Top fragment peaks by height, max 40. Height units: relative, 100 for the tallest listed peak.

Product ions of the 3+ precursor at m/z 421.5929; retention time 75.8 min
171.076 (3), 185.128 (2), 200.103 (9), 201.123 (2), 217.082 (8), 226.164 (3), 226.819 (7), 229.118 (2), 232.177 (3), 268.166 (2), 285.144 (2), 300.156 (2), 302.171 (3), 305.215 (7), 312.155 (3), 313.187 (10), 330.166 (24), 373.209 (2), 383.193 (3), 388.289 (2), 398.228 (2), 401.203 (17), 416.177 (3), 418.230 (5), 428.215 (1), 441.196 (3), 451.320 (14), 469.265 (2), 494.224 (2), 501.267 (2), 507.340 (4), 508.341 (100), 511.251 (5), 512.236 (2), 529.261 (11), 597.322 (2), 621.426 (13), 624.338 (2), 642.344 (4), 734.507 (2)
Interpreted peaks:
- IA internal, 185.128
- AQ internal, 200.103
- DI-CO internal, 201.123
- b2+, 217.082
- y1++, 226.164
- DI internal, 229.118
- DIA internal, 300.156
- a3+, 302.171
- cleaved tag, 305.215
- b3-H2O+, 312.155
- IAQ internal, 313.187
- b3+, 330.166
- a4+, 373.209
- b4-H2O+, 383.193
- b4+, 401.203
- DIAQ internal, 428.215
- y1+, 451.320
- a5+, 501.267
- y2+, 508.341
- b5-H2O+, 511.251
- b5-NH3+, 512.236
- b5+, 529.261
- y3+, 621.426
- b6-H2O+, 624.338
- b6+, 642.344
- y4+, 734.507
Call: TDIAQLLGK(tmtpro)
Posterior probability: 99%
Modified residues: a TMTpro tag on K9
Chemical formula: C50[13C]7H100N12[15N]2O17
Calculated mass: 1261.7566 Da
Mass error: +0.2 ppm
Bonds covered: 7 of 8
Precursor neutral mass: 1261.757 Da

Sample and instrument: The proteins had been digested by trypsin. Measured on Orbitrap Fusion Lumos.